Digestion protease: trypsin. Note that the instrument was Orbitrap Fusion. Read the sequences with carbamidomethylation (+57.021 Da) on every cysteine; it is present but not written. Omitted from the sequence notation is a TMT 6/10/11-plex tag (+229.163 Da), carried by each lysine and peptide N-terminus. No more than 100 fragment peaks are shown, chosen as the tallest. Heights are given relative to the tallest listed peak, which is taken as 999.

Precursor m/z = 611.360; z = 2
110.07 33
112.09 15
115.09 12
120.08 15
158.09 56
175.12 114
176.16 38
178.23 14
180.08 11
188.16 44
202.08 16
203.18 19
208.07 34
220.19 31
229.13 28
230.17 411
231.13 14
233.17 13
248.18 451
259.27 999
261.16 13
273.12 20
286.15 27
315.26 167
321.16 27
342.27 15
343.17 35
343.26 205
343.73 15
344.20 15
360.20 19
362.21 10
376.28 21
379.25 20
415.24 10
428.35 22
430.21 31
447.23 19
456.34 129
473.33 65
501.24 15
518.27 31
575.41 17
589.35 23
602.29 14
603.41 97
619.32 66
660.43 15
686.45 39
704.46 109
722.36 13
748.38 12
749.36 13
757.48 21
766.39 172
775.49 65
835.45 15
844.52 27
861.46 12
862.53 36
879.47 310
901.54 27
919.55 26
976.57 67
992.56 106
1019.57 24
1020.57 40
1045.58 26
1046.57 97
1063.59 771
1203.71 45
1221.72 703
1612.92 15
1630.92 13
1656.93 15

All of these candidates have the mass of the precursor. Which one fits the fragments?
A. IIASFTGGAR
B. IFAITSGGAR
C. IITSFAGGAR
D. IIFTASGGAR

Option D, IIFTASGGAR.

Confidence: 0.99
Fragment matches:
p	1221.72
whole tag	230.17
y9	879.47
b1	343.26
y8	766.39
a1	315.26
b2	456.34
y1	175.12
b4	704.46
b3	603.41
b8	976.57
y7	619.32
b5	775.49
y1-NH3	158.09
b4-H2O	686.45
b6	862.53
y4-NH3	343.17
y6	518.27
y5-NH3	430.21
y2-NH3	229.13
b7-H2O	901.54
y3-NH3	286.15
b6-H2O	844.52
b7	919.55
a2	428.35
b5-H2O	757.48
int ASGG	273.12
y4	360.20
y5	447.23
a3	575.41
int SGG	202.08
imm R-NH3	112.09
y6-NH3	501.24
int IFT-H2O	344.20
imm F	120.08
y7-NH3	602.29
y8-NH3	749.36
y9-H2O	861.46
y8-H2O	748.38
int IFT	362.21